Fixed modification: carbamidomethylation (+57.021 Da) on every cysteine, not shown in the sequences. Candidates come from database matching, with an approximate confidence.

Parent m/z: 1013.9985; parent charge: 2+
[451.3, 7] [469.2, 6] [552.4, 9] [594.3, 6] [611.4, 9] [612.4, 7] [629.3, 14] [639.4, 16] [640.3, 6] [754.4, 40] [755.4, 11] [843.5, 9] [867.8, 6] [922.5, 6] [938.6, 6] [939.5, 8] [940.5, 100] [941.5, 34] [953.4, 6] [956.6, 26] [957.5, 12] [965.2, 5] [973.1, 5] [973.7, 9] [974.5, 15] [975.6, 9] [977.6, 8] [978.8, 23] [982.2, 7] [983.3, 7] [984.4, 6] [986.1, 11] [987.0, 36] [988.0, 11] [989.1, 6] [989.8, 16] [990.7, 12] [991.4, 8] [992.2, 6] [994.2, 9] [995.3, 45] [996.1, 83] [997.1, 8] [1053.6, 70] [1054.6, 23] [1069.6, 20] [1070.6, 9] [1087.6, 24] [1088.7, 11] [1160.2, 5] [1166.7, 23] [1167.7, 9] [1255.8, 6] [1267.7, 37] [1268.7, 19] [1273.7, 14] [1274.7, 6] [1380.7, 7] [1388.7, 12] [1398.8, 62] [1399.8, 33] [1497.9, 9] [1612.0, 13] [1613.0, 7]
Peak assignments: 940.5 = y(7), 1053.6 = y(8), 1398.8 = y(11), 754.4 = y(6), 1267.7 = y(10), 941.5 = y(7) 13C, 1399.8 = y(11) 13C, 956.6 = b(9)-H2O, 1087.6 = b(10), 978.8 = y(16)²⁺, 1166.7 = y(9), 1054.6 = y(8) 13C, 1069.6 = b(10)-H2O, 1268.7 = y(10) 13C, 639.4 = y(5), 974.5 = b(9), 629.3 = b(6), 1273.7 = b(11), 1612.0 = y(13), 1388.7 = b(12), 1088.7 = b(10) 13C, 755.4 = y(6) 13C, 552.4 = y(4), 1167.7 = y(9) 13C, 843.5 = b(8)-H2O, 1497.9 = y(12), 611.4 = b(6)-H2O, 975.6 = b(9) 13C, 1380.7 = y(11)-H2O, 1613.0 = y(13) 13C, 451.3 = y(3), 1274.7 = b(11) 13C, 922.5 = y(7)-H2O, 1255.8 = b(11)-H2O, 640.3 = y(5) 13C
Sequences that fit:
1. AASWNVMTLIWDSTYLR (almost certain)
Chemical formula: C93H139N23O26S | Precursor error: -7.8 ppm | Explained intensity: 67% | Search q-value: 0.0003 | Species: Chlamydomonas reinhardtii | Neutral mass: 2025.982 Da

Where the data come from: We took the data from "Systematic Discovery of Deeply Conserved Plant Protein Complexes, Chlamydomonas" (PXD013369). Sample source (organism): Chlamydomonas reinhardtii. The sample: run type: fraction series; strain: UTEX 2337 (cell wall-less); material: whole cells; extract: nuclear extract (CelLytic PN kit); method: size exclusion fractionation (BioSep-SEC-s4000), Orbitrap Fusion; fraction: 34. Proteins were cut into peptides with trypsin. MS2 resolution: low (0.5 m/z tolerance).